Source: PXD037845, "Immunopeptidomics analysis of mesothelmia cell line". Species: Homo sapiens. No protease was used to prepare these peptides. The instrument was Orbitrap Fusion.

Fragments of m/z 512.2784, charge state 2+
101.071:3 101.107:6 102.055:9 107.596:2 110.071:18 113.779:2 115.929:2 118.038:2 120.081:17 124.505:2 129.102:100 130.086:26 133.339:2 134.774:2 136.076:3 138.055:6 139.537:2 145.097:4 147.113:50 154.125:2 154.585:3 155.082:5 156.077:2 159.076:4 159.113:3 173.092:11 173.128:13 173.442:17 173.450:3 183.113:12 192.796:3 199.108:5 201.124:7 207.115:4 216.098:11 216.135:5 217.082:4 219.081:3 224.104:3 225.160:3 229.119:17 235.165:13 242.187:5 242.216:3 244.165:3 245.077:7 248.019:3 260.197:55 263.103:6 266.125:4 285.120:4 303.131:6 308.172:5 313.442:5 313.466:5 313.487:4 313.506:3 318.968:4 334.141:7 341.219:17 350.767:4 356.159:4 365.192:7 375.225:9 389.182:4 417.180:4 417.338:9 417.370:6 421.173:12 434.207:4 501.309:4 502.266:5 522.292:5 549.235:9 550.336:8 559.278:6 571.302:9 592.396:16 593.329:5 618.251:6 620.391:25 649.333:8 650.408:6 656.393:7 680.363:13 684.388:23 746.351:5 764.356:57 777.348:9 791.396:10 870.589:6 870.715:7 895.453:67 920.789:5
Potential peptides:
* KSQSAFDLK, probability 0.99
Modifications: none | Formula: C45H74N12O15 | Bond coverage: 8 of 8 | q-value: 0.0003 | From protein: Structural maintenance of chromosomes protein 2 (SMC2, O95347) | Precursor neutral mass: 1022.542 Da
Marked peaks: 101.071 [imm(Q)]; 101.107 [a1]; 120.081 [imm(F)]; 129.102 [y1-H2O]; 130.086 [y1-NH3]; 147.113 [y1]; 199.108 [b2-NH3]; 216.135 [b2]; 242.187 [y2-H2O]; 260.197 [y2]; 285.120 [int SQS-H2O]; 303.131 [int SQS]; 334.141 [int AFD]; 375.225 [y3]; 421.173 [int SAFD]; 434.207 [int QSAF]; 502.266 [b5]; 522.292 [y4]; 593.329 [y5]; 649.333 [b6]; 680.363 [y6]; 746.351 [b7-H2O]; 764.356 [b7]; 791.396 [y7-NH3]; 895.453 [y8]